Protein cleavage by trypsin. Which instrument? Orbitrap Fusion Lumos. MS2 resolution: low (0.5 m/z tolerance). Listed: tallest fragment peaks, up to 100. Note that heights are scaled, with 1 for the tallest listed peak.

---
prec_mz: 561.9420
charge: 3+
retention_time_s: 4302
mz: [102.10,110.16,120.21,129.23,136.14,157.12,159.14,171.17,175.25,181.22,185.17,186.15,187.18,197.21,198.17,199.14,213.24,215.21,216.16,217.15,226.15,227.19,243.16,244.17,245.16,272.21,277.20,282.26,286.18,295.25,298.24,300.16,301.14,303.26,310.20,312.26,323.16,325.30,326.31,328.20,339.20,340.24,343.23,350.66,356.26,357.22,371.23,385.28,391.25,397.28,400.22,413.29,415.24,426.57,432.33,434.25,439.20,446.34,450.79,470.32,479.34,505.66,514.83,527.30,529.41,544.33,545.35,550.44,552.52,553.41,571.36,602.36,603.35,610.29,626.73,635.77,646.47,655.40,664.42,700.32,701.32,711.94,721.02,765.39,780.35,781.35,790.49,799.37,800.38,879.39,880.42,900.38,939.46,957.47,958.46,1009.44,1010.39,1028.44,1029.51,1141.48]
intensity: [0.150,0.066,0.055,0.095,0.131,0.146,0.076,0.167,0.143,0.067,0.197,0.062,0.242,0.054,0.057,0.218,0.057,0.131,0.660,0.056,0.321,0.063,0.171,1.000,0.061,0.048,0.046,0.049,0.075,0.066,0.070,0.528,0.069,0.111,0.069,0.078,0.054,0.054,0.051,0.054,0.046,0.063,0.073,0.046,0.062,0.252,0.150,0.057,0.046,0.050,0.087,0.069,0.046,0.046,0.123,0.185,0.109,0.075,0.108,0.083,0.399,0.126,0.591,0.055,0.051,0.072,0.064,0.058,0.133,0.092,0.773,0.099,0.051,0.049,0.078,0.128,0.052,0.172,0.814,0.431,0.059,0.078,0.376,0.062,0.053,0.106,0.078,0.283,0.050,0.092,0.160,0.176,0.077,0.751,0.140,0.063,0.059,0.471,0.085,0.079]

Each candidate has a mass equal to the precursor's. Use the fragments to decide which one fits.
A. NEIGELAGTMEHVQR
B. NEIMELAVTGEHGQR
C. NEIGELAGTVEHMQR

Answer C: NEIGELAGTVEHMQR. Count of matched b and y ions: 17 for A, 8 for B and 22 for C.

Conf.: very strong
Peak labels:
* 244.17 = b2
* 664.42 = y12^2
* 571.36 = y4 or y10^2
* 957.47 = y8
* 216.16 = a2
* 514.83 = y9^2
* 1028.44 = y9
* 700.32 = y5
* 479.34 = y8^2
* 721.02 = y13^2
* 226.15 = b2-18
* 799.37 = y6
* 357.22 = b3
* 434.25 = y3
* 900.38 = y7
* 655.40 = y12-18^2
* 157.12 = y1-18
* 175.25 = y1
* 958.46 = y8 iso1
* 635.77 = y11^2
* 303.26 = y2
* 450.79 = y7^2
* 781.35 = y6-18
* 400.22 = y6^2
* 1029.51 = y9 iso1
* 470.32 = y8-18^2
* 939.46 = y8-18
* 110.16 = immonium H
* 701.32 = y5 iso1
* 800.38 = y6 iso1
* 339.20 = b3-18
* 350.66 = y5^2